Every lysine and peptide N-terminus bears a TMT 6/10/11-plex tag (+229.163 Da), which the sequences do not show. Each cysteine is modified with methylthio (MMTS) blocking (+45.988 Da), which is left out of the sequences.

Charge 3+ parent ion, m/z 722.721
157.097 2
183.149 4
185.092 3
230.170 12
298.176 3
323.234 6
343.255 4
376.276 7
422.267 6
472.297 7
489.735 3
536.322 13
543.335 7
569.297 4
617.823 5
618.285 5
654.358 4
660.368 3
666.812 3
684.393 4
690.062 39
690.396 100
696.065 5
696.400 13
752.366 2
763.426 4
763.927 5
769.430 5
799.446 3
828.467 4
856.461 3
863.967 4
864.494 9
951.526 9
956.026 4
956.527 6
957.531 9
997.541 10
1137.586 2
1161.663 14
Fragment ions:
cleaved tag 230.170
y3 2+ 323.234
b1 343.255
y1 376.276
y5-H3PO4 2+ 422.267
b2 472.297
y7-H3PO4 2+ 536.322
b3 543.335
precursor-H3PO4 3+ 690.062
y11-H3PO4 2+ 763.426
y11-H3PO4 2+ isotope 763.927
b5 769.430
b7 997.541
Candidates, best first:
- LEAPELDLDS(ph)ELRK (confidence 99%)
Modified residues: phosphorylation on S10; Formula: C86[13C]8H159N20[15N]2O33P; Monoisotopic mass: 2165.1387 Da; Share of listed intensity explained: 35%; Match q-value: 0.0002; Protein match: Titin (Ttn, A2ASS6); Organism: Mus musculus

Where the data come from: The sample analysed here came from Mus musculus. Conditions of this sample: strain: C57BL/6J; material: quadriceps muscle; extract: TiO2 phosphopeptide enrichment (acetyl-lysine flow-through); sex: male; mixed groups: young, aged, aged + Corylin, pooled reference. Proteins were subjected to digestion with trypsin. MS instrument: Orbitrap Fusion Lumos.